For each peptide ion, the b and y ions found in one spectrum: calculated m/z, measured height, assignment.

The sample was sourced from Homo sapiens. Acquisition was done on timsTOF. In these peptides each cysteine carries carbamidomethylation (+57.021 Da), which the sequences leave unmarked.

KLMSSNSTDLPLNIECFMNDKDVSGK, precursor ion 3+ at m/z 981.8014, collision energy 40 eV
(505.262, 908) [y5]
(644.334, 763) [b12++]
(661.334, 536) [b6]
(701.356, 872) [b13++]
(748.384, 527) [y7]
(862.427, 527) [y8]
(933.940, 718) [y16++]
(964.440, 200) [b9]
(990.482, 999) [y17++]
(1041.489, 300) [b18++]
(1077.525, 381) [b10]
(1140.535, 191) [y10]
(1199.057, 409) [y21++]
(1286.089, 536) [y23++]
(1287.661, 209) [b12]

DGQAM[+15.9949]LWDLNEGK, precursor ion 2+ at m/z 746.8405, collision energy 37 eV
(301.114, 668) [b3]
(372.151, 484) [b4]
(447.220, 235) [y4]
(519.187, 999) [b5]
(560.304, 146) [y5]
(632.271, 235) [b6]
(675.331, 509) [y6]
(818.350, 299) [b7]
(861.410, 598) [y7]
(974.494, 248) [y8]
(1121.530, 331) [y9]
(1160.504, 388) [b10]
(1192.567, 299) [y10]
(1289.547, 140) [b11]

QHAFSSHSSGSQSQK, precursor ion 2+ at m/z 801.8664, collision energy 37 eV
(571.262, 912) [b5]
(577.294, 869) [y5]
(721.348, 507) [y7]
(808.380, 434) [y8]
(882.385, 898) [b8]
(969.417, 695) [b9]
(1026.439, 796) [b10]
(1119.503, 999) [y11]
(1266.571, 565) [y12]
(1337.608, 767) [y13]

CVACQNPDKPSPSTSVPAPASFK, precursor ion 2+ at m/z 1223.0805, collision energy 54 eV
(381.213, 810) [y3]
(549.303, 930) [y5]
(717.393, 758) [y7]
(733.276, 620) [b6]
(945.355, 999) [b8]

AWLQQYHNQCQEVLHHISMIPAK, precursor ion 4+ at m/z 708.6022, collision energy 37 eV
(258.124, 346) [b2]
(315.203, 999) [y3]
(428.287, 602) [y4]
(448.755, 270) [y8++]
(499.266, 166) [b4]
(559.327, 270) [y5]
(573.826, 285) [y10++]
(623.360, 180) [y11++]
(646.359, 278) [y6]
(687.882, 242) [y12++]
(759.443, 252) [y7]
(831.926, 267) [y14++]
(843.378, 94) [b13++]
(896.502, 480) [y8]
(952.977, 382) [y16++]
(1033.561, 303) [y9]
(1036.979, 224) [b16++]
(1041.490, 155) [b8]
(1103.038, 617) [y18++]
(1146.645, 32) [y10]
(1167.068, 166) [y19++]

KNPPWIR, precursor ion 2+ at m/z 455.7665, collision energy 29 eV
(288.203, 269) [y2]
(340.198, 184) [b3]
(474.282, 146) [y3]
(571.335, 679) [y4]
(668.388, 999) [y5]
(782.431, 214) [y6]

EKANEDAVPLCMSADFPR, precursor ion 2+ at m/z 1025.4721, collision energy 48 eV
(329.182, 389) [b3]
(419.240, 819) [y3]
(443.225, 860) [b4]
(687.294, 943) [b6]
(692.336, 999) [y6]
(823.377, 721) [y7]
(857.400, 805) [b8]
(983.407, 541) [y8]
(1193.544, 985) [y10]
(1292.613, 597) [y11]
(1363.650, 916) [y12]

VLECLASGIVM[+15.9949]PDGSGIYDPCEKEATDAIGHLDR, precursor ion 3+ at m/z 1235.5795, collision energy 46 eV
(502.233, 376) [b4]
(686.354, 999) [b6]
(856.407, 290) [y15++]
(913.921, 634) [y16++]
(1286.648, 419) [b12]
(1332.089, 376) [y24++]

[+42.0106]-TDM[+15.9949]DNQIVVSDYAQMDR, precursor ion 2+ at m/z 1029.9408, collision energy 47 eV
(421.186, 597) [y3]
(620.282, 680) [y5]
(783.345, 721) [y6]
(898.372, 902) [y7]
(985.404, 999) [y8]
(1084.473, 930) [y9]
(1183.541, 749) [y10]
(1296.625, 652) [y11]
(1538.727, 763) [y13]

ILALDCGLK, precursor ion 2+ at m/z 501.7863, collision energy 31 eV
(227.175, 108) [b2]
(260.197, 108) [y2]
(298.213, 110) [b3]
(317.218, 99) [y3]
(477.249, 451) [y4]
(592.276, 221) [y5]
(705.360, 454) [y6]
(776.397, 999) [y7]
(889.481, 637) [y8]

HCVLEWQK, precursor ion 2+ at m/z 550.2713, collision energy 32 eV
(298.097, 999) [b2]
(397.165, 449) [b3]
(461.251, 523) [y3]
(510.249, 374) [b4]
(590.293, 578) [y4]
(639.292, 666) [b5]
(703.377, 523) [y5]
(802.446, 408) [y6]
(825.371, 476) [b6]
(953.430, 353) [b7]
(962.476, 313) [y7]

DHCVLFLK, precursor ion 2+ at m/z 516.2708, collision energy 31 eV
(260.197, 806) [y2]
(407.265, 985) [y3]
(413.124, 999) [b3]
(512.192, 663) [b4]
(520.349, 442) [y4]
(619.418, 150) [y5]
(625.276, 564) [b5]
(772.345, 157) [b6]
(779.448, 442) [y6]

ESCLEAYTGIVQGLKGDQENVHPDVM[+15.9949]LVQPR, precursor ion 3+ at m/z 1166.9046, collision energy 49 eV
(400.230, 999) [y3]
(604.316, 541) [y10++]
(619.239, 398) [b5]
(839.422, 541) [y14++]
(853.340, 541) [b7]
(954.387, 503) [b8]
(1070.566, 481) [y9]
(1074.547, 488) [y19++]
(1215.074, 195) [b22++]